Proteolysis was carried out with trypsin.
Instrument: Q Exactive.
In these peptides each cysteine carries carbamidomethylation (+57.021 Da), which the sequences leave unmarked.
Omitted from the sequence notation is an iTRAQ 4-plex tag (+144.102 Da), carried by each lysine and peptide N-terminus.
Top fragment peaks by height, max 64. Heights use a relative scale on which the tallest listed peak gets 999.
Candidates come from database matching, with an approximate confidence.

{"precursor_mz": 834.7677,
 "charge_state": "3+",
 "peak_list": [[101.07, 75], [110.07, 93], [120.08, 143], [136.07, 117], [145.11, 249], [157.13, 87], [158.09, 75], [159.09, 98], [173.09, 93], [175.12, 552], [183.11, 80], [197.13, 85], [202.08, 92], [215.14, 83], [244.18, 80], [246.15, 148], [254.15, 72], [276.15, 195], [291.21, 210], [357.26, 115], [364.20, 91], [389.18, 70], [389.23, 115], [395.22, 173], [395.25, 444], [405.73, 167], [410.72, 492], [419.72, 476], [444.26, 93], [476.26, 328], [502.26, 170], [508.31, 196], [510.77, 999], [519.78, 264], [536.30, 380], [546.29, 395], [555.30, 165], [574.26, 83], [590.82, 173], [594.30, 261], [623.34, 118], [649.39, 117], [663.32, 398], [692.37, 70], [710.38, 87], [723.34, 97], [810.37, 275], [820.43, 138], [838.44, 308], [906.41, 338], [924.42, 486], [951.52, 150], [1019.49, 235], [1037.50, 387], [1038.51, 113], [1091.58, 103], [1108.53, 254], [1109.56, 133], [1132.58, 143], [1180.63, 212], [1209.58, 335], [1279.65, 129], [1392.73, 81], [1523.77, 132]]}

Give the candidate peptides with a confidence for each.
- LHPMSQLSAAITALNSESNFAR, very strong, 99%

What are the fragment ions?
101.07 imm. Q
110.07 imm. H
120.08 imm. F
145.11 intact tag
158.09 y1-NH3
173.09 internal-TA
175.12 y1
197.13 internal-IT-H2O
202.08 internal-NS
215.14 internal-IT
246.15 y2
395.25 b2
410.72 b6-H2O++
419.72 b6++
476.26 b7++
510.77 b8-H2O++
519.78 b8++
546.29 b9-H2O++
555.30 b9++
590.82 b10++
594.30 y5
623.34 b4
692.37 b5-H2O
710.38 b5
723.34 y6
810.37 y7
820.43 b6-H2O
838.44 b6
906.41 y8-H2O
924.42 y8
951.52 b7
1019.49 y9-H2O
1037.50 y9
1091.58 b9-H2O
1108.53 y10
1180.63 b10
1209.58 y11

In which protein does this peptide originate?
Citrate synthase, mitochondrial (Cs, Q9CZU6), residues 162 to 183.

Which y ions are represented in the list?
y1, y2, y5, y6, y7, y8, y9, y10 and y11.